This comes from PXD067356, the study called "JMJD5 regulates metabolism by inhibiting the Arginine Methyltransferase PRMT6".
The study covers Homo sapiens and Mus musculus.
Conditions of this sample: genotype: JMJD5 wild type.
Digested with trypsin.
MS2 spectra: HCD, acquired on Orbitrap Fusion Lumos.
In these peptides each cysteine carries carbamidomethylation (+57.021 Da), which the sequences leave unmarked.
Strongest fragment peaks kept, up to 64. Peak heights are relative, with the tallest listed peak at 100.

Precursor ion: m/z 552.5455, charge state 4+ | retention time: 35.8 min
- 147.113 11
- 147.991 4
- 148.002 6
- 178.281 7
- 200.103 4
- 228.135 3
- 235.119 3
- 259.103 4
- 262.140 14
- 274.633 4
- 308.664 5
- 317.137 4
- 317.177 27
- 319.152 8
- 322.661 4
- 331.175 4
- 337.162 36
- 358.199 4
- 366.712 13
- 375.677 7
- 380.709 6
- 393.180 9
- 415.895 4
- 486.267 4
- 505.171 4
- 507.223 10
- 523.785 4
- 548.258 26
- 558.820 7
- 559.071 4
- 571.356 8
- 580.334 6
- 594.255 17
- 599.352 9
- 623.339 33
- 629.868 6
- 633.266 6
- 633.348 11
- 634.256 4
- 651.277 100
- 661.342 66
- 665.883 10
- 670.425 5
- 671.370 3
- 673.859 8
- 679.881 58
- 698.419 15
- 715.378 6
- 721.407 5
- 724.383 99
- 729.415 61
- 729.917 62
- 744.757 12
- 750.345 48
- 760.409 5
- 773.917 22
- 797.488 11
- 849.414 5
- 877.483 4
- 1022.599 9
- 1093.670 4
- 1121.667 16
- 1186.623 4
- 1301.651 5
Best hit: AQHPNIVTVREIVVGSNMDK (99%)
Modified residues: none; Calculated monoisotopic mass: 2206.1528 Da; Mass error: +0.0 ppm; Bond coverage: 16 of 19; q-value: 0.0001; Order taken from the database: A1-Q2, P4-N5, V9-R10
Ions assigned:
- y(1), 147.113
- b(2), 200.103
- internal-NI, 228.135
- internal-HP, 235.119
- internal-GSN, 259.103
- y(2), 262.140
- b(5)++, 274.633
- y(6)-H2O++, 317.137
- b(3)-H2O, 319.152
- b(6)-NH3++, 322.661
- b(6)++, 331.175
- b(3), 337.162
- y(7)++, 375.677
- b(7)++, 380.709
- y(3), 393.180
- b(11)+++, 415.895
- internal-TVRE, 486.267
- y(4), 507.223
- b(5), 548.258
- b(10)++, 558.820
- y(5), 594.255
- b(11)++, 623.339
- y(6)-H2O, 633.266
- a(6), 633.348
- y(6)-NH3, 634.256
- y(6), 651.277
- b(6), 661.342
- b(12)-NH3++, 671.370
- y(12)++, 673.859
- b(12)++, 679.881
- y(13)-H2O++, 715.378
- y(13)++, 724.383
- b(13)++, 729.415
- b(13)++ M+1, 729.917
- y(7), 750.345
- b(7), 760.409
- y(14)++, 773.917
- y(8), 849.414